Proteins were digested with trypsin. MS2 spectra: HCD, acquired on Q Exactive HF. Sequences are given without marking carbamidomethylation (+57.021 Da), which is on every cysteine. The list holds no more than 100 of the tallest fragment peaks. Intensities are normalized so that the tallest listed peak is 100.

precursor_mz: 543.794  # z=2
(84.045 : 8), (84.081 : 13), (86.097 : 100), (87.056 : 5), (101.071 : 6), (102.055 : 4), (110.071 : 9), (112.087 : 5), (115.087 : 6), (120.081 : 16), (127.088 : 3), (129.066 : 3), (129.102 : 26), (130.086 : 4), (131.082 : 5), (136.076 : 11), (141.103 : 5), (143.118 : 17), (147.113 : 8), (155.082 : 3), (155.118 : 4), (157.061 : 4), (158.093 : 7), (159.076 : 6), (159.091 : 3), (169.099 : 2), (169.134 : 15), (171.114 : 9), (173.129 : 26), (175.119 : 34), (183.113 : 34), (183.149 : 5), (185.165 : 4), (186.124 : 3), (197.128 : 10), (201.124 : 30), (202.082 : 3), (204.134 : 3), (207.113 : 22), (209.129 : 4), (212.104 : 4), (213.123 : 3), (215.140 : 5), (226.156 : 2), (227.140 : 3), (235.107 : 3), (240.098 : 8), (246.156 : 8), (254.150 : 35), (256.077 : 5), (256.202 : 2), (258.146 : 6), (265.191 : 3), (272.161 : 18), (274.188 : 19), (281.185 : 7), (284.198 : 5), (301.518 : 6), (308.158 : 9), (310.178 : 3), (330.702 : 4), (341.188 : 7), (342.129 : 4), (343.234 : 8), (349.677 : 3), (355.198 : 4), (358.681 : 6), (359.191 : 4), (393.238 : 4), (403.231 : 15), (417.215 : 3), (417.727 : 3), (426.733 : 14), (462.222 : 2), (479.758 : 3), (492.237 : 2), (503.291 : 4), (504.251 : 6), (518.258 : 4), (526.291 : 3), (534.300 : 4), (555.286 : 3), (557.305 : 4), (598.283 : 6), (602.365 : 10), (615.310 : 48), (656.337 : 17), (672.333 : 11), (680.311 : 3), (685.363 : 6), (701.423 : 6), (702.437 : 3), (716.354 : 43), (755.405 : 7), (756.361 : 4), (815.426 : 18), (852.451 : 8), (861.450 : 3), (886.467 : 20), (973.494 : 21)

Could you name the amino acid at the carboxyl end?
R, that is, arginine.

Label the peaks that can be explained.
imm E-H2O 84.045 | imm L/I 86.097 | imm E 102.055 | imm R-NH3 112.087 | internal SA-CO 131.082 | internal AV-CO 143.118 | y(1)-NH3 158.093 | internal SA 159.076 | internal AV 171.114 | a(2) 173.129 | y(1) 175.119 | b(2)-H2O 183.113 | b(2) 201.124 | b(3)-H2O 254.150 | internal SAV 258.146 | b(3) 272.161 | y(2) 274.188 | y(5)++ 308.158 | internal PDE 342.129 | y(6)-H2O++ 349.677 | y(6)++ 358.681 | internal SAVT 359.191 | y(3) 403.231 | y(4) 518.258 | y(5)-NH3 598.283 | y(5) 615.310 | y(6) 716.354 | y(7) 815.426 | y(8) 886.467 | y(9) 973.494

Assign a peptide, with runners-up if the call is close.
ISAVTPDEVR 99%

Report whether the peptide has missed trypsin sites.
No missed cleavages.

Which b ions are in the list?
b2 and b3.

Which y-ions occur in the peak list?
y1, y2, y3, y4, y5, y6, y7, y8 and y9.